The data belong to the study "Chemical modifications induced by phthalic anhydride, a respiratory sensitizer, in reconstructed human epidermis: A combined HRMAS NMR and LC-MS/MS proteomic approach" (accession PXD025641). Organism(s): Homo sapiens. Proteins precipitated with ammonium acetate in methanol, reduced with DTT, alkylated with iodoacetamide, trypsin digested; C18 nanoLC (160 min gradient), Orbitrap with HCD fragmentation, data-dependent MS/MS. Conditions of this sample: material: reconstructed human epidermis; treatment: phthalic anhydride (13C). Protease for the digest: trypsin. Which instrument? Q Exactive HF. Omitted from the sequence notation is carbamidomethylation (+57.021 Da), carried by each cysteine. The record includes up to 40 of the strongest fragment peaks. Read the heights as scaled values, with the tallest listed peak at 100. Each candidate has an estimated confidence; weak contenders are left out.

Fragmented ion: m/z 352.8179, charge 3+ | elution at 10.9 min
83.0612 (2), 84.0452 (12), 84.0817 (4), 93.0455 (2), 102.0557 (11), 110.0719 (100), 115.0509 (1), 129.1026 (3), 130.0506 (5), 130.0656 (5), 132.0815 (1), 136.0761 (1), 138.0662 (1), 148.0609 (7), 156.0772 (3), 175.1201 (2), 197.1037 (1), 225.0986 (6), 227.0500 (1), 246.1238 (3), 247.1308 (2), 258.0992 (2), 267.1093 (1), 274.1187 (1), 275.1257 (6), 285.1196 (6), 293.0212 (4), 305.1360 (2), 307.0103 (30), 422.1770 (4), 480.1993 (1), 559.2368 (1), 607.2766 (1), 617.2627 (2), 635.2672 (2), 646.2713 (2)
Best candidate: HSWSHHHE
Confidence: firm
PTMs: none
Molecular formula: C46H57N17O13
Mass error: -0.3 ppm
Explained intensity: 72%
Cleavages seen: 6 of 7
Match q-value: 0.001
Protein match: Filaggrin (FLG, P20930)
Organism: Homo sapiens
Observed mass: 1055.432 Da
Order taken from the database: H1-S2
Assignments:
83.0612 2 ?
84.0452 12 immonium E-H2O
84.0817 4 ?
93.0455 2 ?
102.0557 11 immonium E
110.0719 100 immonium H
115.0509 1 ?
129.1026 3 ?
130.0506 5 y1-H2O
130.0656 5 ?
132.0815 1 ?
136.0761 1 ?
138.0662 1 ?
148.0609 7 y1
156.0772 3 ?
175.1201 2 ?
197.1037 1 a2
225.0986 6 b2
227.0500 1 ?
246.1238 3 int SW-CO
247.1308 2 int HH-CO
258.0992 2 ?
267.1093 1 y2-H2O
274.1187 1 int SW
275.1257 6 int HH
285.1196 6 y2
293.0212 4 ?
305.1360 2 ?
307.0103 30 ?
422.1770 4 y3
480.1993 1 b4-H2O
559.2368 1 y4
607.2766 1 a5
617.2627 2 b5-H2O
635.2672 2 b5
646.2713 2 y5